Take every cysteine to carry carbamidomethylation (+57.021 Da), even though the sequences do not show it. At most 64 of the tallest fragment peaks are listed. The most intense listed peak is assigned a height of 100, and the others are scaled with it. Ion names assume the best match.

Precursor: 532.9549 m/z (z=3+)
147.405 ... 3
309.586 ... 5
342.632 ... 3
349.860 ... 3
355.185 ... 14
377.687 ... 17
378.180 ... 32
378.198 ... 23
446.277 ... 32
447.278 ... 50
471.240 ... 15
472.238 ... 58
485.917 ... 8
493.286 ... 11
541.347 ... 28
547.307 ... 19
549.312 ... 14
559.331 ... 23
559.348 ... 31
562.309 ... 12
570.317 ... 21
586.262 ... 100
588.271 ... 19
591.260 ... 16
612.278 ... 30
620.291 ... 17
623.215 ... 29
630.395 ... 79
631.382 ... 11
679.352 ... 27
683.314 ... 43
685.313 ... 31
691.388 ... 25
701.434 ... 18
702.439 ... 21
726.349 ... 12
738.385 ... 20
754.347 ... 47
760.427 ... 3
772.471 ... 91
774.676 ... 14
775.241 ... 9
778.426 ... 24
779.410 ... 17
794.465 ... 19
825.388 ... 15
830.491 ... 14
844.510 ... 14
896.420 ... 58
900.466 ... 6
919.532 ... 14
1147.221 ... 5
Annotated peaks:
mz,ion
446.28,y4
559.35,y5 +L
630.40,y6 +A
701.43,y7 +A
772.47,y8 +A
471.24,b4
586.26,b5 +D
683.31,b6 +P
754.35,b7 +A
377.69,b7²⁺
825.39,b8 +A
896.42,b9 +A
541.35,y5-H2O
First choice: AHVYDPAAAAALVATR
Reliability: near certain
Mods: none
Chemical formula: C71H113N21O21
Precursor error: +0.6 ppm
Explained intensity: 45%
Cleavages seen: 9 of 15
From protein: Mitochondrial ribosomal protein S17 (CHLRE_07g337800v5, A0A2K3DKB4)
Location: 80-95
Stretches of unproven order: A1-Y4, V13-R16

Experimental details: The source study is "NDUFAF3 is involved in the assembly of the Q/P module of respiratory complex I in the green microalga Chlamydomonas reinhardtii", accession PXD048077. Sample from Chlamydomonas reinhardtii. Sample conditions: material: purified mitochondria; extract: immunoprecipitation eluate. The protein sample was treated with trypsin for digestion. The mass spectrometer used for acquisition was Q Exactive.